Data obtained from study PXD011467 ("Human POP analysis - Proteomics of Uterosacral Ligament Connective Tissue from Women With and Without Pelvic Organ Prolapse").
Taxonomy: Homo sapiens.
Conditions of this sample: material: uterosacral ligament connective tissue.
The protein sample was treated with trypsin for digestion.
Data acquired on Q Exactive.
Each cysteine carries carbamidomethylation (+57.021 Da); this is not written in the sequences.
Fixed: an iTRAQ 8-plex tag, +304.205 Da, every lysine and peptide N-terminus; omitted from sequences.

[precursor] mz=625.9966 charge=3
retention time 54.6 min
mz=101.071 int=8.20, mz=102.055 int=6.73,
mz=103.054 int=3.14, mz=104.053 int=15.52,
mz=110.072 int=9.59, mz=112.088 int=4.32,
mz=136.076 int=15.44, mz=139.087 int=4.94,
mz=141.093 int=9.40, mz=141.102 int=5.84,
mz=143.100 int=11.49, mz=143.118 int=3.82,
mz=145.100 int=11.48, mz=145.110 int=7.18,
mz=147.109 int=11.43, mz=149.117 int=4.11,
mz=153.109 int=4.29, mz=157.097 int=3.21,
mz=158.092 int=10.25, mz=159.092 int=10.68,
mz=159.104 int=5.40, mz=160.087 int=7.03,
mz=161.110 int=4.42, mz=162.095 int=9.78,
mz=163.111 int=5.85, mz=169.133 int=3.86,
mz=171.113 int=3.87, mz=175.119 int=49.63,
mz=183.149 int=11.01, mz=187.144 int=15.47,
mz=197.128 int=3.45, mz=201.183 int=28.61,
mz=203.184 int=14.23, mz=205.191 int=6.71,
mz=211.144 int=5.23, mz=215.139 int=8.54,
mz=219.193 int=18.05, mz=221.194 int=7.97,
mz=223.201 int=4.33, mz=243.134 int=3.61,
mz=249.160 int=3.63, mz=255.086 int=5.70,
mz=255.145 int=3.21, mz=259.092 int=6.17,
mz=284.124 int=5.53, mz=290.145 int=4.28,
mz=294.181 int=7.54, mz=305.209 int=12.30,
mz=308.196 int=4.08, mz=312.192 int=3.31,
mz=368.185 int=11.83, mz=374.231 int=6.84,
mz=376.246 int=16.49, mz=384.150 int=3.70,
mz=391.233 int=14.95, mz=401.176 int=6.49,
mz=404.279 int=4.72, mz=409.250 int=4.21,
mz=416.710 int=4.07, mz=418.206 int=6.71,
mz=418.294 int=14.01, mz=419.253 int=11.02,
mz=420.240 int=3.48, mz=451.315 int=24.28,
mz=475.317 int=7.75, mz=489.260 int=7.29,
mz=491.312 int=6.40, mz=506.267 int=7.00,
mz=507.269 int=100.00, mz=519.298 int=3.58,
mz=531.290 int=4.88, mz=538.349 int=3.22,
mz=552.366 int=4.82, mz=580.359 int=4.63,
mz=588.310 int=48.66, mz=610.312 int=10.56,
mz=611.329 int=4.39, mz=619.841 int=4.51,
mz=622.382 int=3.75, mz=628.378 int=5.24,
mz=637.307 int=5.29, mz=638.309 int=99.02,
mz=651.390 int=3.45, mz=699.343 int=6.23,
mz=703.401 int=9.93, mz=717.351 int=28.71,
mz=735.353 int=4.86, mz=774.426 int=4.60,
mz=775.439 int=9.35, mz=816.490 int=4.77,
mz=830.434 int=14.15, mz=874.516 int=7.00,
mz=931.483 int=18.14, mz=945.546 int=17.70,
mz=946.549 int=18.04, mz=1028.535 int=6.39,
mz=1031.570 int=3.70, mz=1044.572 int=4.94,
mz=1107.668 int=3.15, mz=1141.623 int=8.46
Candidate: SDMPPLTLEGIQDR [high, 99%]
Modifications: only the fixed ones
Molecular formula: C73[13C]7H134N21[15N]O27S
Calculated monoisotopic mass: 1874.9715 Da
Precursor error: -1.9 ppm
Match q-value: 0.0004
From protein: Acyl carrier protein, mitochondrial (NDUFAB1, O14561)
Measured neutral mass: 1874.968 Da
Annotated peaks: b2 = 507.269; b3 = 638.309; y1 = 175.119; y5 = 588.310; y6 = 717.351; y8 = 931.483; M immonium = 104.053; internal LT-CO = 187.144; y7 = 830.434; internal PL-CO = 183.149; a3 = 610.312; y1-NH3 = 158.092; internal LT = 215.139; y10 = 1141.623; Q immonium = 101.071; internal PLT-H2O = 294.181; b2-H2O = 489.260; E immonium = 102.055; y3 = 418.206; y3-NH3 = 401.176; b7-H2O = 1028.535; y6-H2O = 699.343; internal PL = 211.144; y9 = 1044.572; y4 = 531.290; b4 = 735.353; y11^2 = 619.841; y11-NH3^2 = 611.329; R-NH3 immonium = 112.088; y2 = 290.145; internal PPL = 308.196; internal GI = 171.113; internal GI-CO = 143.118; internal LE = 243.134; internal LT-H2O = 197.128; internal PLT = 312.192